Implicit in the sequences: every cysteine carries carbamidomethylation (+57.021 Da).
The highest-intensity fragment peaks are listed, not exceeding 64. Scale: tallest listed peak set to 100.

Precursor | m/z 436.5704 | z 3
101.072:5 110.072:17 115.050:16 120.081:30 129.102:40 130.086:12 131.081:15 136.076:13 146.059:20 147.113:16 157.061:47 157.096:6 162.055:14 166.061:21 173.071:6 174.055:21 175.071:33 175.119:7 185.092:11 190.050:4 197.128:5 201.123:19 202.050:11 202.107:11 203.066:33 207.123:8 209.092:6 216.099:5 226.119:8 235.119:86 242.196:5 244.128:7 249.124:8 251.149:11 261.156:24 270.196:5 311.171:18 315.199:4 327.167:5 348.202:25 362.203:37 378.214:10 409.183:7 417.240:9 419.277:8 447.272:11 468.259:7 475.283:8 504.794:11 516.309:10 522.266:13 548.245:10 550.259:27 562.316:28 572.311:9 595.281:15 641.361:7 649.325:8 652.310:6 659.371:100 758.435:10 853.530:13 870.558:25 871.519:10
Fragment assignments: y1 +K (147.113), y2 +N (261.156), y2++ (131.081), y3 +T (362.203), y4 +I (475.283), y5 +S (562.316), y6 +P (659.371), y7 +V (758.435), y8 +I (871.519), y9++ +H (504.794), b2 +SD (203.066), b5 +PHI (550.259), b6 +V (649.325), y1-H2O (129.102), y1-NH3 (130.086), y2-NH3 (244.128), y6-H2O (641.361), a2 (175.071), a5 (522.266), internal-PHI (348.202), internal-PHIV (447.272), imm. H (110.072)
What it could be:
#1 SDPHIVPSITNK: very high
Modifications: none
Molecular formula: C57H94N16O19
Monoisotopic mass: 1306.6881 Da
Matched intensity: 47%
Bonds covered: 10 of 11
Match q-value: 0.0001
Source protein: Cytochrome c oxidase subunit 5B, mitochondrial (cox5ba, Q6IQU9)
Protein positions: 72-83
Order not shown by the fragments: S1-D2

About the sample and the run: Material from Danio rerio was analysed. Conditions of this sample: material: larval heads. enzyme=trypsin. Measured on Q Exactive. Fragment m/z values are singly charged equivalents where a charge could be assigned, and as recorded otherwise.